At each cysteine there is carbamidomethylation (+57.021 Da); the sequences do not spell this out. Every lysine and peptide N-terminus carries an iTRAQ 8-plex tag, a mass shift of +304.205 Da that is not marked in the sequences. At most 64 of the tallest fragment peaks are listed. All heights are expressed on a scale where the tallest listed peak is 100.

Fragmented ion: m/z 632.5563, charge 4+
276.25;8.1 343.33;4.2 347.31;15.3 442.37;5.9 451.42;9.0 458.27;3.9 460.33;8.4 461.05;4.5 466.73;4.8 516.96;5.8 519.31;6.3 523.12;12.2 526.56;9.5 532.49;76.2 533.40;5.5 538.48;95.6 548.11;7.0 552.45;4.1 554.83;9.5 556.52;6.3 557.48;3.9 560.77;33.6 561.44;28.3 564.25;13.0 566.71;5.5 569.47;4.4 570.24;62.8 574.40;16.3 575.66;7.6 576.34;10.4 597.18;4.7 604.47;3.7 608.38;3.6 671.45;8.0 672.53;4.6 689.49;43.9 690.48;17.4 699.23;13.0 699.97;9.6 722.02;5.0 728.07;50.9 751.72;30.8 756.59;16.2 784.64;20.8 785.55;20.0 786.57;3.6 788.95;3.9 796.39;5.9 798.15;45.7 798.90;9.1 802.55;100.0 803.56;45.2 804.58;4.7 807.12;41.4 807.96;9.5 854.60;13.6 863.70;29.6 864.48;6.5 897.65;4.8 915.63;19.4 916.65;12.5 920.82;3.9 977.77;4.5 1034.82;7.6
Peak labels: 276.25: y(2) | 343.33: b(4)^2 | 347.31: y(3) | 460.33: y(4) | 561.44: b(8)^2 | 574.40: y(5) | 671.45: y(6)-H2O | 672.53: y(6)-H2O M+1 | 689.49: y(6) | 690.48: y(6) M+1 | 699.23: b(10)^2 | 756.59: b(11)^2 | 798.15: b(12)-H2O^2 | 802.55: y(7) | 803.56: y(7) M+1 | 807.12: b(12)^2 | 854.60: b(13)-H2O^2 | 863.70: b(13)^2 | 897.65: y(8)-H2O | 915.63: y(8) | 916.65: y(8) M+1 | 977.77: b(15)^2
Leading candidate: HADGSFSDEM(ox)NTILDNLATR
Confidence: 99%
Mods: oxidation on M10; Elemental formula: C98[13C]7H167N30[15N]O39S; Error: -0.1 ppm; Explained intensity: 45%; Bonds covered: 11 of 19

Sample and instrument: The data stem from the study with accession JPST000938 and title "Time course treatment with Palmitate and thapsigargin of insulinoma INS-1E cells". Material from Rattus rattus was analysed. The sample: material: INS-1E insulinoma cells; strain: INS-1E. Digestion of the proteins employed trypsin. Precursors were fragmented using CID; instrument: LTQ Orbitrap Velos. Low-resolution MS/MS; allow 0.5 m/z on fragment masses.